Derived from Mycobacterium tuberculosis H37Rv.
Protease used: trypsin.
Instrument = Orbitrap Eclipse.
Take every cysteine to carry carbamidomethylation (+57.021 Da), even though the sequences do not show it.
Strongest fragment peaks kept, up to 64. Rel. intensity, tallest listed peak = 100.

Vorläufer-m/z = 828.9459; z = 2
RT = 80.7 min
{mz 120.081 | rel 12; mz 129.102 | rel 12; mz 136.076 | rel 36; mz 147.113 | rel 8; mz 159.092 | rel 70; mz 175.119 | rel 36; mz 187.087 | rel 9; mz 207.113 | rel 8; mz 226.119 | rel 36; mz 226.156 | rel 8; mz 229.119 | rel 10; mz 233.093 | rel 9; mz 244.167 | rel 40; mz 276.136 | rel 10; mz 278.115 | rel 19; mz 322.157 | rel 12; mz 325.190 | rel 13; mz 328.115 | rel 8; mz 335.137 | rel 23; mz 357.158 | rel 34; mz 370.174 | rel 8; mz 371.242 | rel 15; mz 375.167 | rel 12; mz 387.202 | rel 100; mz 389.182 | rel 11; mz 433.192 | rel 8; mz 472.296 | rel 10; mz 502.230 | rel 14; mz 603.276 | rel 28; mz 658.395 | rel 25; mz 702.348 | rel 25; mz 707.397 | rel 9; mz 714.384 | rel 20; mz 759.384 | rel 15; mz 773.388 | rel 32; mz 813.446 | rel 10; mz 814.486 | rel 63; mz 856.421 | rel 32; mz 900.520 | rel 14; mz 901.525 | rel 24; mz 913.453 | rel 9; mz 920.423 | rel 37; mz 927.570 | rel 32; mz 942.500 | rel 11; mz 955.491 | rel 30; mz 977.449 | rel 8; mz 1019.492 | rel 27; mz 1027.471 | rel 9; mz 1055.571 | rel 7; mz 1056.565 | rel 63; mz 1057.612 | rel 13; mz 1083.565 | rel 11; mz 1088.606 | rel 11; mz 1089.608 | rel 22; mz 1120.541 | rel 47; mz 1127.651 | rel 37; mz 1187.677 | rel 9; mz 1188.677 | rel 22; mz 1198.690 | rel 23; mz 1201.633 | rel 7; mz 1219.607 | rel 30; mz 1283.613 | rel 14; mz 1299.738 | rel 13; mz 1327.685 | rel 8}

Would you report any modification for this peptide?
No modification to report.

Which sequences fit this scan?
LDETAAELGVSVTPVR
Confidence: almost certain, 99%

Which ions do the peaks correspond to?
y(1) 175.119
b(2) 229.119
y(3) 371.242
y(4) 472.296
y(6) 658.395
y(8) 814.486
y(9) 927.570
y(11) 1127.651
y(12) 1198.690
y(13) 1299.738
Apparently also in the isolation window: STWYTVM(ox)AVTDPDR, charge 2, m/z 829.38; its peaks: b(3) 375.167, y(3) 387.202, y(4) 502.230, y(5) 603.276, y(6) 702.348, y(7) 773.388, y(8) 920.423, y(9) 1019.492, y(10) 1120.541, y(11) 1283.613